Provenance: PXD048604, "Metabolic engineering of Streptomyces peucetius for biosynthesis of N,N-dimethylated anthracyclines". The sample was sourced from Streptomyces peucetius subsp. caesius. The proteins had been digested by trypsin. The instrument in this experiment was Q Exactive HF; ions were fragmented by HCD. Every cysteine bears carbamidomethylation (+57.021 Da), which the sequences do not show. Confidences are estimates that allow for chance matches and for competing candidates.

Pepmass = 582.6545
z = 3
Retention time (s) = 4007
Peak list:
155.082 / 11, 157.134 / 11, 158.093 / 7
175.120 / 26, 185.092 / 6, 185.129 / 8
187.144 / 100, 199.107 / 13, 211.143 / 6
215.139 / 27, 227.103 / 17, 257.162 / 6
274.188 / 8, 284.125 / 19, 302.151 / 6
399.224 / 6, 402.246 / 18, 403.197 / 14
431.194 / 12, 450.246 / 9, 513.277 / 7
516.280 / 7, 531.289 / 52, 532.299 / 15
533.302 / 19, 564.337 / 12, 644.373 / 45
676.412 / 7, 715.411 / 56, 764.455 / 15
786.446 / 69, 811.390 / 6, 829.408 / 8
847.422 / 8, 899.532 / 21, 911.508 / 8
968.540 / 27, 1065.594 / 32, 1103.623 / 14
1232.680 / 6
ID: TITTPEGFLAALEQVR
Probability: 99%
Modified residues: none
Theoretical neutral mass: 1744.9359 Da
Precursor error: +3.3 ppm
Precursor neutral mass: 1744.942 Da
Peak assignments: 187.144 (a2), 786.446 (y7), 715.411 (y6), 531.289 (y4), 644.373 (y5), 215.139 (b2), 175.120 (y1), 899.532 (y8), 284.125 (internal-PEG), 402.246 (y3), 227.103 (internal-PE), 1103.623 (y10), 199.107 (internal-TP), 431.194 (internal-PEGF), 157.134 (internal-LA-CO), 185.129 (internal-LA), 829.408 (b8-H2O), 274.188 (y2), 847.422 (b8), 513.277 (y4-H2O), 158.093 (y1-NH3), 257.162 (y2-NH3), 399.224 (b4-H2O)